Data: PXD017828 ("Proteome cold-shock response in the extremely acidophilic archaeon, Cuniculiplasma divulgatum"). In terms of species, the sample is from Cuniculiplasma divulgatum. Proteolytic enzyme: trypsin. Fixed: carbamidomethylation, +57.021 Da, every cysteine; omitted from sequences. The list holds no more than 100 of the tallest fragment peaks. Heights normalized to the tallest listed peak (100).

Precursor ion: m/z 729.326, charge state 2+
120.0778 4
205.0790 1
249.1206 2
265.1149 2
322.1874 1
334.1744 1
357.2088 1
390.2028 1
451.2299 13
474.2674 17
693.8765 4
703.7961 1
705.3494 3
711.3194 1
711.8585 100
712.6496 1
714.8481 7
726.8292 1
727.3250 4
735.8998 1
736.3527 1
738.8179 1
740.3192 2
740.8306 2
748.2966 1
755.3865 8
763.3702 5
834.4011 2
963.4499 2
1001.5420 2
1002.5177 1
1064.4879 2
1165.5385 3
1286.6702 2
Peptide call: EYTTEEATAEASR (90%)
Modified residues: none
Chemical formula: C59H92N16O27
Intensity explained: 7%
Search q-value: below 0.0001
From protein: Oxidoreductase (CPM_0352, A0A1N5SWW2)
Protein positions: 28-40
Taxon: Cuniculiplasma divulgatum
Neutral mass: 1456.637 Da
Order not fixed by the main ion series: E1-Y2, A7-R13
Fragment ions: 705.3494 y7, 834.4011 y8, 963.4499 y9, 1064.4879 y10, 1165.5385 y11, 265.1149 a2